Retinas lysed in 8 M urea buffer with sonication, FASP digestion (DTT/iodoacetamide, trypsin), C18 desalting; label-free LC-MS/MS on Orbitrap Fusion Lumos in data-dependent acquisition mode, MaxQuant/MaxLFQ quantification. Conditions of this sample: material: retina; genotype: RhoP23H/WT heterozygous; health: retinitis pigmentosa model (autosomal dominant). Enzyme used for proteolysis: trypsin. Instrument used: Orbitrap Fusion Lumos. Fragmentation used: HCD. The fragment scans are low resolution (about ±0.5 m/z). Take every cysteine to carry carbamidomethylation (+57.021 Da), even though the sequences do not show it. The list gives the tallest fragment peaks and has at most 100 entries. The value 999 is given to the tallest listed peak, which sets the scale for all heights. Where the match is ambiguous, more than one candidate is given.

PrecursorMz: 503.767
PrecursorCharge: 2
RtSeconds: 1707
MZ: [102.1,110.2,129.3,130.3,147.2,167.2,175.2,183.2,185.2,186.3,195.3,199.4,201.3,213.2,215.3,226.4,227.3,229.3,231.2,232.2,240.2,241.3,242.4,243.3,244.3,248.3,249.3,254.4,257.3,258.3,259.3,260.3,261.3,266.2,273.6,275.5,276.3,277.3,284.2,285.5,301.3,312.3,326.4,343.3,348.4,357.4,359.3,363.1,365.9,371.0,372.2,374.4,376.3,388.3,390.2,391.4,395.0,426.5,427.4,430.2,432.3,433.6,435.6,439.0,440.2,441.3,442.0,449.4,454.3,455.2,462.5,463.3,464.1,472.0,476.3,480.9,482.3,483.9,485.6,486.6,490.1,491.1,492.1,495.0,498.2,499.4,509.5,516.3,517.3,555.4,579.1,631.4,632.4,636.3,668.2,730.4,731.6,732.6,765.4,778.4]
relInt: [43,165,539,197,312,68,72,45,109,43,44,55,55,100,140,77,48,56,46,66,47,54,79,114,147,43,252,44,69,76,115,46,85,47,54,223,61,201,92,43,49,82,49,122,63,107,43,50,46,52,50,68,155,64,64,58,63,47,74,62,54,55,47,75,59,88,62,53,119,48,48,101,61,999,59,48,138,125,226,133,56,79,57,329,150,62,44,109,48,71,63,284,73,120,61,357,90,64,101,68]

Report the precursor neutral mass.
1005.519 Da [(m/z − 1.00728) × 2].

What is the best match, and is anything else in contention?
{"M[+15.9949]EVDQLKK": "99%"}

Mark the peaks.
129.3,y1-H2O
730.4,y6
495.0,p-H2O^2
147.2,y1
631.4,y5
249.3,a2
275.5,y2
277.3,b2
376.3,b3
516.3,y4
731.6,y6 isotope
632.4,y5 isotope
388.3,y3
517.3,y4 isotope

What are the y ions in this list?
y1, y2, y3, y4, y5 and y6.

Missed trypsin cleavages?
Yes, 1; the enzyme did not cut after K7.

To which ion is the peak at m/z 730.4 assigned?
The signal at m/z 730.4 corresponds to y6, namely the last 6 residues (VDQLKK), charge 1+.

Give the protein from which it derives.
Guanine nucleotide-binding protein G(T) subunit gamma-T1 (Gngt1, Q61012), residues 17 to 24.